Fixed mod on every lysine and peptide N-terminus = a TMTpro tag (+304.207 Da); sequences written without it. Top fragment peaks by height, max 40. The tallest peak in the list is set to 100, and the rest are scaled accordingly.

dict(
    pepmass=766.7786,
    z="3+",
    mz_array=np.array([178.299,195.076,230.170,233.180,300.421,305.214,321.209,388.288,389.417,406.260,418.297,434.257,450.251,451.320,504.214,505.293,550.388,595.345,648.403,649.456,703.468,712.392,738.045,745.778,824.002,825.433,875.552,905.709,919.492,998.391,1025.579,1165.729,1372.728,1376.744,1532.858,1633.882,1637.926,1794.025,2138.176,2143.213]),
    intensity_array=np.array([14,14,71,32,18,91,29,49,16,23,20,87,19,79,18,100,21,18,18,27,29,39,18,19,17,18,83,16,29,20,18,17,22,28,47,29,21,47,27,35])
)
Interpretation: EAPPM(+31.99)EKPEVVK
Assignment confidence: 0.85
Could also be: something unlisted [0.15]
Mods: dioxidation on M5
Formula: C84[13C]21H175N17[15N]6O30S
Calculated mass: 2297.3123 Da
Matched intensity: 48%
Cleavages seen: 6 of 11
Precursor neutral mass: 2297.314 Da
Order not fixed by the main ion series: P3-K7, P8-E9
Annotated peaks:
ion	m/z
cleaved tag	305.21
a1	406.26
b1	434.26
y1	451.32
b2	505.29
y2	550.39
y3	649.46
b7^2+	712.39
b9^2+	825.43
y5	875.55
int(PPM(+31.99)EK)	919.49
y10	1794.03

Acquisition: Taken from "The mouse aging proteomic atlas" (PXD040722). The material is from Mus musculus. Sample details: strain: C57BL/6J; genotype: wild type; mixed in run: ages 6, 15, 24 and 30 months. For digestion, trypsin was used. Analysis was carried out on Orbitrap Fusion Lumos.